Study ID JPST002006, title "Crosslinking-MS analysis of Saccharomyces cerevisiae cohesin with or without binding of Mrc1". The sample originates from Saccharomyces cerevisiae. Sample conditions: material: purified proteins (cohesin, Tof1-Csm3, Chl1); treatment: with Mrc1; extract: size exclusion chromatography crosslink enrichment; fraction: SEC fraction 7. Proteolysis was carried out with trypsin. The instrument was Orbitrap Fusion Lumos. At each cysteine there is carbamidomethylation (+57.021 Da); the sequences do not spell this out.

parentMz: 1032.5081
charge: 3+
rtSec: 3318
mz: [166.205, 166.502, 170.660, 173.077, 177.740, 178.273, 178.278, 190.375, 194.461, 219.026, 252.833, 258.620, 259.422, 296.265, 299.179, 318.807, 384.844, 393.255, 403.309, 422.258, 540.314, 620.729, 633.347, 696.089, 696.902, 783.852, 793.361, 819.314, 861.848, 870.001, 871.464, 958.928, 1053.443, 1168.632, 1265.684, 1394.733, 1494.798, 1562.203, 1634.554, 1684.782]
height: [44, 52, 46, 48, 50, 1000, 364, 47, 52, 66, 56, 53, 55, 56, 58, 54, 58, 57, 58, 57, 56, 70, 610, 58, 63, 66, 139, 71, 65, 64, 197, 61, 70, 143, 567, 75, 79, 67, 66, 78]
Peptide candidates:
  TTADNDSNPSITNATVVEPPSIPLTEQQR (confidence 0.60)
Observed mass: 3094.502 Da
Peak annotations:
633.35 → y11++
819.31 → b8
871.46 → y7
1168.63 → y10
1265.68 → y11
1394.73 → y12
1684.78 → b17-NH3